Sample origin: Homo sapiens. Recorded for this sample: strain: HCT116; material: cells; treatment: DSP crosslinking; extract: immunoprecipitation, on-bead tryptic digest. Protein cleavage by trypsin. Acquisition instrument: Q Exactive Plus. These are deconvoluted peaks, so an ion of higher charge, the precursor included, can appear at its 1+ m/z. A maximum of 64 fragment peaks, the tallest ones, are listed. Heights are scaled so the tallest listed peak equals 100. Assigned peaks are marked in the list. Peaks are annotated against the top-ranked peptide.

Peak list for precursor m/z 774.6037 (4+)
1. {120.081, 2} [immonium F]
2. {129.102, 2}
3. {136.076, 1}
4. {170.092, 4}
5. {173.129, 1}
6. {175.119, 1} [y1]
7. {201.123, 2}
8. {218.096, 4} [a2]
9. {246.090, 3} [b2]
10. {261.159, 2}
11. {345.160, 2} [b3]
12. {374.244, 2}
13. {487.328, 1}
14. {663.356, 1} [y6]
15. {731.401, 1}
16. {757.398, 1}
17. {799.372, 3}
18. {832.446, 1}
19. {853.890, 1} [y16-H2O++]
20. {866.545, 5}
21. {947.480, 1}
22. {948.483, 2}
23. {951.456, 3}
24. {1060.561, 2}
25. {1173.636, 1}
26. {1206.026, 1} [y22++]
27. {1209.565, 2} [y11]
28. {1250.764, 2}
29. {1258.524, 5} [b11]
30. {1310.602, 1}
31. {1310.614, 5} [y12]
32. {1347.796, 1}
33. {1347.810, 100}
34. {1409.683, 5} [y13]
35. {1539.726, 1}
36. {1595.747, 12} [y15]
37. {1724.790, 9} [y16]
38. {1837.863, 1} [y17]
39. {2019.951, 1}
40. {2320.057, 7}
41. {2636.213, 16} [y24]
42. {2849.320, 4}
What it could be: {"NMVDPKDIDDDLEGEVTEECGKFGAVNR": "fairly confident"}
Modified residues: none
Molecular formula: C128H203N35O50S2
Monoisotopic mass: 3094.3859 Da
Precursor mass error: -0.1 ppm
Intensity explained: 32%
Protein: Poly(U)-binding-splicing factor PUF60 (PUF60, Q9UHX1)
Organism: Homo sapiens
Observed mass: 3094.386 Da